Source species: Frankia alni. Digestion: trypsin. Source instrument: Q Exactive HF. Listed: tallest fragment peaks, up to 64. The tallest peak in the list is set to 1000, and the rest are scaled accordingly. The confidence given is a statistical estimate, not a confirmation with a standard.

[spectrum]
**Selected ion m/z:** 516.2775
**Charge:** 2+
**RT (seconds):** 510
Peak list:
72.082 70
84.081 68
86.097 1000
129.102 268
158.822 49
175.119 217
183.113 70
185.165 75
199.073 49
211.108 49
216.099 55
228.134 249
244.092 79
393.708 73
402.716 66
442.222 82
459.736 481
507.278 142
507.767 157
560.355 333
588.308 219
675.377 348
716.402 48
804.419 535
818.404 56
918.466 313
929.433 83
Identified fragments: 175.119: y1+; 560.355: y5+; 675.377: y6+; 804.419: y7+; 402.716: y7++; 918.466: y8+; 459.736: y8++; 228.134: b2+; 393.708: y7-H2O++; 211.108: b2-NH3+; 507.278: precursor-H2O++; 507.767: precursor-NH3++; 216.099: internal NE-CO; 244.092: internal NE; 72.082: immonium V; 84.081: immonium K-NH3; 86.097: immonium L/I
Best candidate: INEDGTKVR (confidence 98%)
Modifications: none
Precursor error: -0.3 ppm
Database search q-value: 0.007
Taxon: Frankia alni
Order not shown by the fragments: G5-V8